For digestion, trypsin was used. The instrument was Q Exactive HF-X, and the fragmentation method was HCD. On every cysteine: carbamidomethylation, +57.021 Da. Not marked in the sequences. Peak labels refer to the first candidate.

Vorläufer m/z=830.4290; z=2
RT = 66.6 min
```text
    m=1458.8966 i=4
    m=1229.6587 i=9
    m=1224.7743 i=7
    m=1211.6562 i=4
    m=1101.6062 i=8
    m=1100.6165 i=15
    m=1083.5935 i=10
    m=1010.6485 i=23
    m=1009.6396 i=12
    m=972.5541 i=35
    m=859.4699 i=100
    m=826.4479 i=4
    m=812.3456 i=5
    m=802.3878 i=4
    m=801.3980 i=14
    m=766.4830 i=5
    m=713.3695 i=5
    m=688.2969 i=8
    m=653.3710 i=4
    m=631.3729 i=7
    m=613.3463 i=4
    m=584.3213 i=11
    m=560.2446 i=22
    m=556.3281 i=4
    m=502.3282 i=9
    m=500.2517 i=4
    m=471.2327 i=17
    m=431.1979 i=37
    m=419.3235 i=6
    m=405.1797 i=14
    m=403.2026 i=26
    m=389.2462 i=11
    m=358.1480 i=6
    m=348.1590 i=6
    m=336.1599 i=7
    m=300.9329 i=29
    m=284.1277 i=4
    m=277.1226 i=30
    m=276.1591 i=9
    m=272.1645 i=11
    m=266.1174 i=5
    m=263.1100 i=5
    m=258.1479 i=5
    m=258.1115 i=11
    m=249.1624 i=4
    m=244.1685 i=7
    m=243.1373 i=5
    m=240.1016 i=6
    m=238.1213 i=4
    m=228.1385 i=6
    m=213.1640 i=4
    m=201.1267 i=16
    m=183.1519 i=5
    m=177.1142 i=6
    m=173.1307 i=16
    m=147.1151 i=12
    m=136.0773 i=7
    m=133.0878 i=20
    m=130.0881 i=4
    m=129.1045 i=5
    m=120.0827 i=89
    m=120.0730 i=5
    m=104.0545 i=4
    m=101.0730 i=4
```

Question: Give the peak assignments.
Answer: 147.1151 (y1) | 276.1591 (y2) | 389.2462 (y3) | 502.3282 (y4) | 631.3729 (y5) | 859.4699 (y7) | 972.5541 (y8) | 1100.6165 (y9) | 1229.6587 (y10) | 284.1277 (b3) | 431.1979 (b4) | 560.2446 (b5) | 688.2969 (b6) | 129.1045 (y1-H2O) | 130.0881 (y1-NH3) | 258.1479 (y2-H2O) | 1083.5935 (y9-NH3) | 1211.6562 (y10-H2O) | 266.1174 (b3-H2O) | 403.2026 (a4) | 240.1016 (internal EQ-H2O) | 243.1373 (internal EL) | 258.1115 (internal EQ) | 277.1226 (internal FE) | 348.1590 (internal AFE) | 358.1480 (internal PME) | 405.1797 (internal FEQ) | 471.2327 (internal LPME) | 584.3213 (internal PMELI) | 101.0730 (imm(Q)) | 104.0545 (imm(M)) | 120.0827 (imm(F))

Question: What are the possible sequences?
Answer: [Gln->pyro-Glu]-QTAFEQLPMELIEK (very high)

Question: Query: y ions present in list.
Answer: y1, y2, y3, y4, y5, y7, y8, y9 and y10.